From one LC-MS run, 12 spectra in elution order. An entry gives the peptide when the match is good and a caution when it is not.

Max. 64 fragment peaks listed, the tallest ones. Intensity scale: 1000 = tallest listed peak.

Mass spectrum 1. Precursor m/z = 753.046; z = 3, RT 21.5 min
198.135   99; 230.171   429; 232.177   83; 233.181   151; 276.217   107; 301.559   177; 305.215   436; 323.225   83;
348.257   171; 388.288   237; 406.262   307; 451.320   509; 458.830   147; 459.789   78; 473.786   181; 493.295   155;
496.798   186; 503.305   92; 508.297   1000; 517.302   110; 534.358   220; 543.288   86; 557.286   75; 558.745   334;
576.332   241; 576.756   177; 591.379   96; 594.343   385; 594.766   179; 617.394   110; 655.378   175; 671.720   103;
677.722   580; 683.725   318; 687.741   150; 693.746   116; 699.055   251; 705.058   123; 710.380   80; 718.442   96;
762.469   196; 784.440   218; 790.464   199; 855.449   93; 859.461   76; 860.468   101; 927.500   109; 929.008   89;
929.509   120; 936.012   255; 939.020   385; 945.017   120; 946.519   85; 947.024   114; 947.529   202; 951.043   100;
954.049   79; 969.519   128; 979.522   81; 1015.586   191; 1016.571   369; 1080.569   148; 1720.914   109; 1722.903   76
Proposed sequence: (tmtpro)-TSTPVRS(ph)PGGSTM(ox)M(ox)K(tmtpro)
Match probability: 90%
Close rivals: (tmtpro)-TSTPVRSPGGS(ph)TM(ox)M(ox)K(tmtpro) (prob. 5%)
The doubt is over which residue is modified.
Calculated mass: 2256.1141 Da
Interpreted peaks (first sequence): y1 +K(tmtpro) (451.320); b1 +(tmtpro)-T (406.262); b2 +S (493.295); b3 +T (594.343); b5 +PV (790.464); b6(2+) +R (473.786); b7(2+) +S(ph) (557.286); y2-64 (534.358); y8-64 (1080.569); b3-18 (576.332); b7-98 (1015.586); b7-98(2+) (508.297); a5 (762.469); intact tag (305.215)

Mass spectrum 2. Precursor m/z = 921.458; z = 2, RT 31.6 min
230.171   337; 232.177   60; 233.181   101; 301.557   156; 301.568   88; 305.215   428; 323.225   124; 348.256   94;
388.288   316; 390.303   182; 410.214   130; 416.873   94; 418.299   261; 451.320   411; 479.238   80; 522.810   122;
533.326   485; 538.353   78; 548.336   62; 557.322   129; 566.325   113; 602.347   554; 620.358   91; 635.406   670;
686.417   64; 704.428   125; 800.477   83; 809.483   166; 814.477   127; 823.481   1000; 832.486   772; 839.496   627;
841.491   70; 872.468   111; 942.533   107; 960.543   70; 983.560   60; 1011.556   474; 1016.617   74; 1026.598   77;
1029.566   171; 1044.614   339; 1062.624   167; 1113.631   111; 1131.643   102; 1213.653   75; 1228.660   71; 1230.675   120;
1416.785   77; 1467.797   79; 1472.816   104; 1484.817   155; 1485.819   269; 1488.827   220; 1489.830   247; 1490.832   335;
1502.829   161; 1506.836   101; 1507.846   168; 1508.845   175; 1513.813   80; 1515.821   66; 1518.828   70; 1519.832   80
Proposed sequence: (tmtpro)-LDS(ph)PSRS(ph)PSK(tmtpro)
Match probability: 95%
Close rivals: none close
Calculated mass: 1840.8982 Da
Interpreted peaks: y1 +K(tmtpro) (451.320); y2 +S (538.353); y3 +P (635.406); b1 +(tmtpro)-L (418.299); b2 +D (533.326); y4-98 (704.428); y7-98 (1044.614); y7-98(2+) (522.810); b3-98 (602.347); b6-98 (942.533); a1 (390.303); parent-98(2+) (872.468); intact tag (305.215)

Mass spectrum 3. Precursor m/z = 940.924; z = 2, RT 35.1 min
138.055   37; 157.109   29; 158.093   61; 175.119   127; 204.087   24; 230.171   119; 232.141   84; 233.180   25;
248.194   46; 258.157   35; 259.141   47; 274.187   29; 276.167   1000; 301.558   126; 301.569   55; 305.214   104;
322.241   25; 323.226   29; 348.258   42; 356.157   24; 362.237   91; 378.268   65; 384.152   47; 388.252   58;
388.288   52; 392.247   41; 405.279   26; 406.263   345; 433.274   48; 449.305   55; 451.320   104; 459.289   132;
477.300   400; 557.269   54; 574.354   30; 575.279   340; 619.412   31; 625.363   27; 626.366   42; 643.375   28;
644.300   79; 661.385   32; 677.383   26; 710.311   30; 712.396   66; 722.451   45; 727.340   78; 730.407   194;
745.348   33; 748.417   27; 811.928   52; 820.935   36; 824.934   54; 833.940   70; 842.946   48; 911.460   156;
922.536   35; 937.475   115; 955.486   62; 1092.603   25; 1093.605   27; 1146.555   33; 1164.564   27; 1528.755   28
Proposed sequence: (tmtpro)-TAPSS(ph)PLTS(ph)PSDTR
Match probability: 95%
Close rivals: none close
Calculated mass: 1879.8290 Da
Interpreted peaks: y1 +R (175.119); y2 +T (276.167); y5 +PSD (575.279); b1 +(tmtpro)-T (406.263); b2 +A (477.300); b3 +P (574.354); b4 +S (661.385); y1-18 (157.109); y1-17 (158.093); y2-18 (258.157); y2-17 (259.141); y5-18 (557.269); y6-98 (644.300); y7-98 (745.348); y9-98 (955.486); b2-18 (459.289); b4-18 (643.375); b5-98 (730.407); a1 (378.268); a2 (449.305); intact tag (305.214)

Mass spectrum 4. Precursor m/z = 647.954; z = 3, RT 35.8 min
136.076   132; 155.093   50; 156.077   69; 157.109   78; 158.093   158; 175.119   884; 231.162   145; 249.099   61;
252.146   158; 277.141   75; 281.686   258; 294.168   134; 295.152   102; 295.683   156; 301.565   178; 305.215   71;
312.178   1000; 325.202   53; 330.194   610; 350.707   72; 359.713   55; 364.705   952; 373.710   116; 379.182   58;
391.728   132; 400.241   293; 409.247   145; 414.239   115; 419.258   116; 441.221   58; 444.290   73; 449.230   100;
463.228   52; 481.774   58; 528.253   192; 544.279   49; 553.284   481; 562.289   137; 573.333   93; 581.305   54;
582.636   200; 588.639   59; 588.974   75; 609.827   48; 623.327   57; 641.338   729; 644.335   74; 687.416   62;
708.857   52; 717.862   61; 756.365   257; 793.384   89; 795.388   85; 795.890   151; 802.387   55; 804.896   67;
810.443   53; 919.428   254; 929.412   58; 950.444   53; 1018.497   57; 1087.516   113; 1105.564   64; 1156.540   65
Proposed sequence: (tmtpro)-RES(ph)S(ph)VYDISEHR
Match probability: 99%
Close rivals: none close
Calculated mass: 1940.8355 Da
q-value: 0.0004
Interpreted peaks: y1 +R (175.119); y2 +H (312.178); y3 +E (441.221); y4 +S (528.253); y5 +I (641.338); y6 +D (756.365); y7 +Y (919.428); y8 +V (1018.497); b1(2+) +(tmtpro)-R (231.162); b2(2+) +E (295.683); b3(2+) +S(ph) (379.182); y1-18 (157.109); y1-17 (158.093); y2-18 (294.168); y2-17 (295.152); y5-18 (623.327); y9-98 (1087.516); b2-17 (573.333); b3-98(2+) (330.194); b5-98(2+) (463.228); immonium Y (136.076); intact tag (305.215)

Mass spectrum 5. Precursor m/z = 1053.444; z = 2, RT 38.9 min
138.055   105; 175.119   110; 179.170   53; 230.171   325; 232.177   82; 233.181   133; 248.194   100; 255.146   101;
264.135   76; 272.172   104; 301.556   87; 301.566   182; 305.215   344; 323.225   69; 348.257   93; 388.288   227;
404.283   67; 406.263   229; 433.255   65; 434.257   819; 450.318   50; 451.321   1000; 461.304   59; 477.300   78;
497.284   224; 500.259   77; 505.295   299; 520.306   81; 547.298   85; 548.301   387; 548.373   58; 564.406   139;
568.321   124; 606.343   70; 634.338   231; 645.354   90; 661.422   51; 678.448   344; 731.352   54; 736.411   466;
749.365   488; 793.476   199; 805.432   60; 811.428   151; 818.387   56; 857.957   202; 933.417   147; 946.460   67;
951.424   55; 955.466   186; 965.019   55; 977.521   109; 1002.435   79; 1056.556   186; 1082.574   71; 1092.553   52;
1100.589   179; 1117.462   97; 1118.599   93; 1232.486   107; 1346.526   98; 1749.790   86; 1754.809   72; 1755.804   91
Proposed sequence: (tmtpro)-EAEDS(ph)DS(ph)DDNIK(tmtpro)
Match probability: 99%
Close rivals: none close
Calculated mass: 2104.8736 Da
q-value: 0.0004
Interpreted peaks: y1 +K(tmtpro) (451.321); y2 +I (564.406); y3 +N (678.448); y4 +D (793.476); b1 +(tmtpro)-E (434.257); b2 +A (505.295); b3 +E (634.338); b4 +D (749.365); y3-17 (661.422); y6-98 (977.521); y7-98 (1092.553); b4-18 (731.352); b5-98 (818.387); b6-98 (933.417); a1 (406.263); a2 (477.300); a3 (606.343); intact tag (305.215)

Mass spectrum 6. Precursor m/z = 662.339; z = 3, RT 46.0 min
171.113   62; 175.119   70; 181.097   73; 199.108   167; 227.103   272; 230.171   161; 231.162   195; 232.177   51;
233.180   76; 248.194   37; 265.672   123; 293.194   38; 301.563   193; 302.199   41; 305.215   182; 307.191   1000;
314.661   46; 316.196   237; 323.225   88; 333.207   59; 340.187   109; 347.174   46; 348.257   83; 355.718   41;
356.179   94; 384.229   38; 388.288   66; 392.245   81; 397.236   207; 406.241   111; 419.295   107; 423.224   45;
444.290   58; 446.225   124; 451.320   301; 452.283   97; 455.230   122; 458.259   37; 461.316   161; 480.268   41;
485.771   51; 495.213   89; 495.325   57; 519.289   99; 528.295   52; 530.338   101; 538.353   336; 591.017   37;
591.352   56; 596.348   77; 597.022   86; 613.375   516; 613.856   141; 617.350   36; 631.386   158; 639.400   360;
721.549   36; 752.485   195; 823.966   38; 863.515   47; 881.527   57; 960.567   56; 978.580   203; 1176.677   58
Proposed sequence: (tmtpro)-RS(ph)TPT(ph)PELTSK(tmtpro)
Match probability: 90%
Close rivals: (tmtpro)-RS(ph)T(ph)PTPELTSK(tmtpro) (prob. 5%); (tmtpro)-RST(ph)PT(ph)PELTSK(tmtpro) (prob. 5%)
The doubt is over which residue is modified.
Calculated mass: 1983.9929 Da
Interpreted peaks (first sequence): y1 +K(tmtpro) (451.320); y2 +S (538.353); y3 +T (639.400); y4 +L (752.485); y5 +E (881.527); y6 +P (978.580); b1 +(tmtpro)-R (461.316); b1(2+) (231.162); b2(2+) +S(ph) (314.661); y5-18 (863.515); y6-18 (960.567); b2-98 (530.338); b2-98(2+) (265.672); b3-98 (631.386); b3-98(2+) (316.196); b3-18(2+) (356.179); b5-98(2+) (455.230); b5-18(2+) (495.213); PEL internal (340.187); intact tag (305.215)

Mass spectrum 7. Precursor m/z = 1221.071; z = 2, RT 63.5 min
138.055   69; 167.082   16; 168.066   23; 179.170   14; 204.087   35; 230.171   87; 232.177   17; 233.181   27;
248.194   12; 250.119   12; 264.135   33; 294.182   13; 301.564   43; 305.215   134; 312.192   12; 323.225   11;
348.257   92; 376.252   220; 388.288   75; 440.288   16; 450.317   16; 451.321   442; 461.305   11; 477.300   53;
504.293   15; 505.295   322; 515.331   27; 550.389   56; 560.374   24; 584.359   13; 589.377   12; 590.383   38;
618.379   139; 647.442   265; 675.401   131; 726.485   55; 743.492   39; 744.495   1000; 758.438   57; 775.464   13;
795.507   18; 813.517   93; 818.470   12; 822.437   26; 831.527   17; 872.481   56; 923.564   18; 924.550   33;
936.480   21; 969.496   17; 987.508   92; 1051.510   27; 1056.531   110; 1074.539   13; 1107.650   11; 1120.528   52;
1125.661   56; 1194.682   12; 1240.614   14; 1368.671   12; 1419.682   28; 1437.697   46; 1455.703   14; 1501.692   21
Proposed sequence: (tmtpro)-AELGM(ox)NDS(ph)PSQS(ph)PPVK(tmtpro)
Match probability: 50%
Close rivals: (tmtpro)-AELGM(ox)NDS(ph)PS(ph)QSPPVK(tmtpro) (prob. 50%)
The doubt is over which residue is modified.
Interpreted peaks (first sequence): y1 +K(tmtpro) (451.321); y2 +V (550.389); y3 +P (647.442); y4 +P (744.495); b1 +(tmtpro)-A (376.252); b2 +E (505.295); b3 +L (618.379); b4 +G (675.401); b5 +M(ox) (822.437); b6 +N (936.480); b7 +D (1051.510); y4-18 (726.485); y5-98 (813.517); y8-98 (1125.661); b5-64 (758.438); b6-64 (872.481); b7-64 (987.508); b8-98 (1120.528); a1 (348.257); a2 (477.300); a3 (590.383); PPV internal (294.182); intact tag (305.215)

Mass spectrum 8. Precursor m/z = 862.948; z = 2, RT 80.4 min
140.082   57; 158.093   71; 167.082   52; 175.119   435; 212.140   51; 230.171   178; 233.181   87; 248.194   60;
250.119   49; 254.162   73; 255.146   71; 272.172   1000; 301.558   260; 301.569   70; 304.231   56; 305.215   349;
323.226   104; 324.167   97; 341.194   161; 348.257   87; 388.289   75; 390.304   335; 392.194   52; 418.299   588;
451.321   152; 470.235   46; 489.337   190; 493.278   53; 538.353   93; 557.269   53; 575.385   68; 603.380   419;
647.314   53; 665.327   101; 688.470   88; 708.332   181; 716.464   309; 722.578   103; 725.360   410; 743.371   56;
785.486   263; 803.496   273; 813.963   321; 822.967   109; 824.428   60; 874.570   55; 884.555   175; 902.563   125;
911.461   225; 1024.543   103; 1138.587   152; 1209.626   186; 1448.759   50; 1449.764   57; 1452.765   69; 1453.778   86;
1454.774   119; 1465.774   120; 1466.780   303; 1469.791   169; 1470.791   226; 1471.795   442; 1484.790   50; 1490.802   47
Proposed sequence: (tmtpro)-LANISVPASES(ph)PR
Match probability: 99%
Close rivals: none close
Calculated mass: 1723.8831 Da
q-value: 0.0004
Interpreted peaks: y1 +R (175.119); y2 +P (272.172); b1 +(tmtpro)-L (418.299); b2 +A (489.337); b3 +N (603.380); b4 +I (716.464); b5 +S (803.496); b6 +V (902.563); y1-17 (158.093); y2-18 (254.162); y2-17 (255.146); y3-98 (341.194); y4-98 (470.235); y5-98 (557.269); y7-98 (725.360); y8-98 (824.428); y9-98 (911.461); y10-98 (1024.543); y11-98 (1138.587); y12-98 (1209.626); b5-18 (785.486); b6-18 (884.555); a1 (390.304); a3 (575.385); a4 (688.470); a6 (874.570); parent-98(2+) (813.963); intact tag (305.215)

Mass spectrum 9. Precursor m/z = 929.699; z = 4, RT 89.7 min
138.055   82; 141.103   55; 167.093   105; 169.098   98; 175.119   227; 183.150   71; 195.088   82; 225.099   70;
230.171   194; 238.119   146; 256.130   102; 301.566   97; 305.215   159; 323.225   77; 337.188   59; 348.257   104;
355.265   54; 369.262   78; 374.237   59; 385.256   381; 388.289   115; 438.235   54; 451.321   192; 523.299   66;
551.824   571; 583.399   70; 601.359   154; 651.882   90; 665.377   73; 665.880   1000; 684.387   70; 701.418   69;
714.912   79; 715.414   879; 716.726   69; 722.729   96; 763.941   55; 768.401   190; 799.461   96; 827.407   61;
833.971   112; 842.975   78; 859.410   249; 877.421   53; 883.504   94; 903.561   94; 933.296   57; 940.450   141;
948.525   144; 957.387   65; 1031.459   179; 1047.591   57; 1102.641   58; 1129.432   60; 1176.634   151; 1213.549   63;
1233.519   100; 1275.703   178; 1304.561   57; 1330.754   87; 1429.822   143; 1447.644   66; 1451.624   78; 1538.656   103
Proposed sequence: [+304.2071]-K[+304.2071]YSDVEVPASVTGHSFASDGDSGTC[+58.0055]S[+79.9663]PLR
Match probability: 20%
Close rivals: [+304.2071]-K[+304.2071]YSDVEVPAS[+79.9663]VTGHSFASDGDSGTC[+58.0055]SPLR (prob. 20%); [+304.2071]-K[+304.2071]YSDVEVPASVTGHS[+79.9663]FASDGDSGTC[+58.0055]SPLR (prob. 20%); [+304.2071]-K[+304.2071]YSDVEVPASVTGHSFAS[+79.9663]DGDSGTC[+58.0055]SPLR (prob. 15%); something else (prob. 25%)
The doubt is over which residue is modified.
Interpreted peaks (first sequence): y1 +R (175.119); y3 +PL (385.256); b1(2+) +[+304.2071]-K[+304.2071] (369.262); b4 +YSD (1102.641); b4(2+) (551.824); b5(2+) +V (601.359); b6 +E (1330.754); b6(2+) (665.880); b7 +V (1429.822); b7(2+) (715.414); b8(2+) +P (763.941); b9(2+) +A (799.461); b10(2+) +S (842.975); b15(3+) (722.729); b10-18(2+) (833.971); b11-18(2+) (883.504); PA-28 internal (141.103); GH-28 internal (167.093); PA internal (169.098); GH internal (195.088); HS internal (225.099); PAS-18 internal (238.119); PAS internal (256.130); intact tag (305.215)

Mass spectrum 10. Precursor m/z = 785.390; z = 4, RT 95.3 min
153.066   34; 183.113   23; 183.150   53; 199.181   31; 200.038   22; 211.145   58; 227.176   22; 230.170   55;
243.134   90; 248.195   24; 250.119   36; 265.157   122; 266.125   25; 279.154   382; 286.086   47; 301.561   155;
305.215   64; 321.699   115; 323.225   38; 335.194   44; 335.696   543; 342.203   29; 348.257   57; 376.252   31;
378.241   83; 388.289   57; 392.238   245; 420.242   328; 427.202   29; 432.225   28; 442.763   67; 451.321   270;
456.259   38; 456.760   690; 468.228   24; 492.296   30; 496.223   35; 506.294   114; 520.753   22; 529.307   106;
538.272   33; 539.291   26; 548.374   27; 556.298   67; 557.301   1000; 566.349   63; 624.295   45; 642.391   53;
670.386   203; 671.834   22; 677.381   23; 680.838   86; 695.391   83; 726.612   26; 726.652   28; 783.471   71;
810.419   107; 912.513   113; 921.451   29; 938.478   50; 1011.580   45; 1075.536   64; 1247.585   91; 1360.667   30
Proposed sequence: (tmtpro)-DHIIEVVGSS(ph)M(ox)PLIGDHQDEDK(tmtpro)
Match probability: 50%
Close rivals: (tmtpro)-DHIIEVVGS(ph)SM(ox)PLIGDHQDEDK(tmtpro) (prob. 50%)
The doubt is over which residue is modified.
Interpreted peaks (first sequence): y1 +K(tmtpro) (451.321); y2 +D (566.349); y3 +E (695.391); y4 +D (810.419); y5 +Q (938.478); y6 +H (1075.536); y6(2+) (538.272); y8 +GD (1247.585); y8(2+) (624.295); y9 +I (1360.667); y9(2+) (680.838); b1 +(tmtpro)-D (420.242); b2 +H (557.301); b2(2+) (279.154); b3 +I (670.386); b3(2+) (335.696); b4 +I (783.471); b4(2+) (392.238); b5 +E (912.513); b5(2+) (456.760); b6 +V (1011.580); b6(2+) (506.294); y3-18 (677.381); y5-17 (921.451); y9-18(2+) (671.834); b2-18 (539.291); a2 (529.307); a3 (642.391); PL-28 internal (183.150); II-28 internal (199.181); PL internal (211.145); II internal (227.176); IE internal (243.134); HQ internal (266.125); IEV internal (342.203); intact tag (305.215)

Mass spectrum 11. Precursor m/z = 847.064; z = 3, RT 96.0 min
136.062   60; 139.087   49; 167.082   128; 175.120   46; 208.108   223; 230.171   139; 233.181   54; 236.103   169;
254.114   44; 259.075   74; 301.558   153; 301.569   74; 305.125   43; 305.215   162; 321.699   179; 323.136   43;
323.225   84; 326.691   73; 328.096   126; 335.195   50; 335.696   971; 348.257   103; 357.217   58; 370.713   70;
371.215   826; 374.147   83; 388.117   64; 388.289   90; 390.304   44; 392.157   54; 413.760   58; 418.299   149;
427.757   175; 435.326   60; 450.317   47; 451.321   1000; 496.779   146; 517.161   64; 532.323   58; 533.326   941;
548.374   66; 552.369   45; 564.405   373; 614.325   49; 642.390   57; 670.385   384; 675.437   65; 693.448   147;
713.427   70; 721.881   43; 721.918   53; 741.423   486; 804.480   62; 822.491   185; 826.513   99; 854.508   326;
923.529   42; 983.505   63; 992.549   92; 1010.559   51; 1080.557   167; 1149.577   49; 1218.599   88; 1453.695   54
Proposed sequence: [+304.2071]-LDHALSS[+79.9663]PSS[+79.9663]PC[+58.0055]EEIK[+304.2071]
Match probability: 50%
Close rivals: [+304.2071]-LDHALSSPS[+79.9663]S[+79.9663]PC[+58.0055]EEIK[+304.2071] (prob. 15%); [+304.2071]-LDHALS[+79.9663]SPSS[+79.9663]PC[+58.0055]EEIK[+304.2071] (prob. 15%); [+304.2071]-LDHALSS[+79.9663]PS[+79.9663]SPC[+58.0055]EEIK[+304.2071] (prob. 10%); something else (prob. 10%)
The doubt is over which residue is modified.
Interpreted peaks (first sequence): y1 +K[+304.2071] (451.321); y2 +I (564.405); y3 +E (693.448); y4 +E (822.491); y5 +C[+58.0055] (983.505); y6 +P (1080.557); b1 +[+304.2071]-L (418.299); b2 +D (533.326); b3 +H (670.385); b3(2+) (335.696); b4 +A (741.423); b4(2+) (371.215); b5 +L (854.508); b5(2+) (427.757); y3-18 (675.437); y4-18 (804.480); y7-98 (1149.577); b3-18(2+) (326.691); b6-18 (923.529); b7-98 (1010.559); a1 (390.304); a3 (642.390); a4 (713.427); a5 (826.513); PC[+58.0055] internal (259.075); PC[+58.0055]E internal (388.117); PC[+58.0055]EE internal (517.161); intact tag (305.215)

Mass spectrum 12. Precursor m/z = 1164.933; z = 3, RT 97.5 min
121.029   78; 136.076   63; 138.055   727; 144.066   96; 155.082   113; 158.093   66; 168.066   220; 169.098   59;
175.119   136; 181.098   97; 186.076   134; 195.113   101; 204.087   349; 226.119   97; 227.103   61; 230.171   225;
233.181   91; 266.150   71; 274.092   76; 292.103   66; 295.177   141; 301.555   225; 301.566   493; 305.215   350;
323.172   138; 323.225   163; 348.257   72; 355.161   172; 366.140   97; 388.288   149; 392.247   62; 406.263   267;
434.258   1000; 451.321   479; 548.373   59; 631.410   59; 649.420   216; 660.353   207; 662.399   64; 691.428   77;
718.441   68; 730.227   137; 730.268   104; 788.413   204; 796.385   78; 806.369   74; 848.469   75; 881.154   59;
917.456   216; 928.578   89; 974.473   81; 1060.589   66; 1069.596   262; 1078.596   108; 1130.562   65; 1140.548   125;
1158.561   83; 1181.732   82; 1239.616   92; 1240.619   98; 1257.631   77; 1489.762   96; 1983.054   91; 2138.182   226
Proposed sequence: (tmtpro)-EPEQEGPSVPGEGSTVESLPRPLS(ph)PTK(tmtpro)
Match probability: 98%
Close rivals: none close
Calculated mass: 3491.7682 Da
Interpreted peaks: y1 +K(tmtpro) (451.321); y3 +PT (649.420); b1 +(tmtpro)-E (434.258); b3 +PE (660.353); b4 +Q (788.413); b5 +E (917.456); b6 +G (974.473); b8 +PS (1158.561); b9 +V (1257.631); y3-18 (631.410); y4-98 (718.441); y6-98 (928.578); y8-98 (1181.732); y10-98(2+) (691.428); y18-98 (2138.182); y18-98(2+) (1069.596); b8-18 (1140.548); b9-18 (1239.616); a1 (406.263); a8 (1130.562); PEQ internal (355.161); intact tag (305.215); b9-18 iso1 (1240.619)

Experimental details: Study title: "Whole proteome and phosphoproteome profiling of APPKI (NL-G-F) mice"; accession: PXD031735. The sample was prepared from Mus musculus. Sample conditions: material: brain. The proteins underwent trypsin digestion. Data were collected with HCD fragmentation on Q Exactive HF.